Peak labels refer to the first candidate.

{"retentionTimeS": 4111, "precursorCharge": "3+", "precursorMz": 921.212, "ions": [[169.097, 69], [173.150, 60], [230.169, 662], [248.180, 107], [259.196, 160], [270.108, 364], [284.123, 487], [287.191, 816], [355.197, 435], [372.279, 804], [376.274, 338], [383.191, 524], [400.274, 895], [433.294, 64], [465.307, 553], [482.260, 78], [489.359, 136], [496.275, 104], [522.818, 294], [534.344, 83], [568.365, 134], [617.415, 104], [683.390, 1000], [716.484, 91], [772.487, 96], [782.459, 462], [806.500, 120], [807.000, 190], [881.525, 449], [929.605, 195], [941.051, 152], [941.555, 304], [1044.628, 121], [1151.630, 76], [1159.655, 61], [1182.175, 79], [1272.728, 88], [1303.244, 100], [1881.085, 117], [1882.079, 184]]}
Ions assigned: 683.390 -> b5; 400.274 -> b2; 287.191 -> b1; 372.279 -> a2; 230.169 -> whole tag; 465.307 -> y6²⁺; 383.191 -> internal PADV; 284.123 -> internal PAD; 782.459 -> b6; 881.525 -> b7; 270.108 -> internal PGD; 376.274 -> y1; 941.555 -> y15²⁺ isotope; 522.818 -> y7²⁺; 929.605 -> y6; 807.000 -> y12²⁺ isotope; 1882.079 -> y15 isotope; 259.196 -> a1; 941.051 -> y15²⁺; 489.359 -> y2; 568.365 -> b4; 1044.628 -> y7; 806.500 -> y12²⁺; 1881.085 -> y15; 496.275 -> internal PGDIL; 617.415 -> y3; 716.484 -> y4; 482.260 -> internal PADVV; 169.097 -> internal PA; 1159.655 -> y8
Sequence: (+229.16)-GLPADVVPGDILLLDDGRVQLK(+229.16) (99%)
Mods: a TMT 6/10/11-plex tag on the N-terminus and a TMT 6/10/11-plex tag on K22
Matched intensity: 89%
Neutral mass: 2760.614 Da
Order not shown by the fragments: P3-A4, P8-D10, G17-R18

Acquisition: The sample was digested using trypsin.